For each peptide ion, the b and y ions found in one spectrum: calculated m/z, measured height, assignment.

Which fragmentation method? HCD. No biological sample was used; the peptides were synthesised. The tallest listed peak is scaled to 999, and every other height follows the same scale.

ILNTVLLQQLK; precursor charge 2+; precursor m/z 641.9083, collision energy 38
BEGIN PEAKS
147.113  176 y1,
227.175  657 b2,
260.197  134 y2,
341.218  189 b3,
388.255  329 y3,
442.266  114 b4,
516.314  410 y4,
541.334  151 b5,
629.398  661 y5,
654.419  24 b6,
742.482  999 y6,
841.551  357 y7,
942.598  210 y8,
1056.641  341 y9,
1169.725  63 y10
END PEAKS

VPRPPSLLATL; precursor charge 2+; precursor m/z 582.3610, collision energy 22
BEGIN PEAKS
132.102  44 y1,
197.128  11 b2,
233.150  694 y2,
304.187  154 y3,
353.230  39 b3,
374.229  15 b7(2+),
417.271  68 y4,
430.771  179 b8(2+),
466.290  552 b9(2+),
516.814  999 b10(2+),
530.355  11 y5,
532.827  75 y10(2+),
634.367  15 b6,
747.451  155 b7,
811.492  34 y8,
860.535  360 b8,
931.572  723 b9,
967.594  22 y9,
1032.620  68 b10,
1064.646  12 y10
END PEAKS

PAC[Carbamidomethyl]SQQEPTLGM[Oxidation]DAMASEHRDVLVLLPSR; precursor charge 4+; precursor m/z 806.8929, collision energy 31
BEGIN PEAKS
169.097  437 b2,
175.119  637 y1,
329.128  399 b3,
359.204  215 y3,
472.288  183 y4,
544.218  309 b5,
585.372  262 y5,
652.893  642 y11(2+),
672.277  328 b6,
684.440  170 y6,
760.931  403 y13(2+),
796.449  742 y14(2+),
801.320  980 b7,
808.751  166 y22(3+),
861.970  999 y15(2+),
897.488  768 y16(2+),
955.002  753 y17(2+),
1028.519  486 y18(2+),
1057.030  955 y19(2+),
1113.572  416 y20(2+),
1164.096  222 y21(2+),
1212.622  332 y22(2+)
END PEAKS

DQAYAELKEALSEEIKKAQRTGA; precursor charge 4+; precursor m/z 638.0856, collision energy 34
BEGIN PEAKS
147.076  37 y2,
244.093  871 b2,
315.130  250 b3,
366.212  83 y7(2+),
404.225  34 y4,
430.259  134 y8(2+),
439.909  41 y12(3+),
486.801  149 y9(2+),
532.284  82 y5,
544.297  17 y15(3+),
551.322  93 y10(2+),
586.995  96 y16(3+),
603.321  273 y6,
615.844  67 y11(2+),
624.690  109 y17(3+),
659.360  272 y12(2+),
667.704  89 y18(3+),
691.383  452 y19(3+),
715.902  173 y13(2+),
731.416  251 y7,
745.737  512 y20(3+),
751.420  217 y14(2+),
769.417  999 y21(3+),
815.942  409 y15(2+),
859.511  105 y8,
879.989  222 y16(2+),
936.531  108 y17(2+),
1001.052  42 y18(2+),
1036.571  77 y19(2+)
END PEAKS

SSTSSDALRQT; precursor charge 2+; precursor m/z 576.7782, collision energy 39
BEGIN PEAKS
120.066  67 y1,
175.071  376 b2,
248.124  75 y2,
276.119  22 b3,
404.225  360 y3,
439.222  33 y8(2+),
517.309  346 y4,
588.346  999 y5,
703.373  555 y6,
790.405  855 y7,
877.437  917 y8,
905.432  28 b9,
978.485  319 y9,
1065.517  27 y10
END PEAKS

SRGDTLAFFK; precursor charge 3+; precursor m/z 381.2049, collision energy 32
BEGIN PEAKS
147.113  581 y1,
208.598  12 b4(2+),
221.128  18 y3(2+),
244.140  80 b2,
294.181  852 y2,
301.162  41 b3,
416.189  923 b4,
441.250  302 y3,
512.287  542 y4,
517.237  999 b5,
625.371  36 y5,
630.321  163 b6,
701.358  21 b7
END PEAKS

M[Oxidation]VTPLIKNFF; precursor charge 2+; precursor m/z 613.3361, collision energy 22
BEGIN PEAKS
166.086  86 y1,
247.111  703 b2,
313.155  78 y2,
348.159  759 b3,
400.241  16 b7(2+),
427.198  24 y3,
439.760  61 y7(2+),
445.212  4 b4,
457.262  47 b8(2+),
490.284  111 y8(2+),
530.797  279 b9(2+),
555.293  250 y4,
558.296  63 b5,
668.377  71 y5,
671.380  190 b6,
781.461  22 y6,
799.475  25 b7,
878.513  999 y7,
913.518  89 b8,
979.561  446 y8,
1060.586  76 b9,
1078.630  19 y9
END PEAKS

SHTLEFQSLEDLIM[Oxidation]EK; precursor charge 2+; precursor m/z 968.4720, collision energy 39
BEGIN PEAKS
147.113  85 y1,
225.098  999 b2,
276.155  47 y2,
326.146  375 b3,
423.191  195 y3,
439.230  57 b4,
465.719  5 b8(2+),
522.261  26 b9(2+),
536.275  62 y4,
568.273  129 b5,
649.359  44 y5,
715.341  57 b6,
764.386  29 y6,
843.400  49 b7,
893.428  10 y7,
930.432  30 b8,
1093.545  17 y9,
1172.558  8 b10,
1287.585  41 b11,
1400.669  16 b12
END PEAKS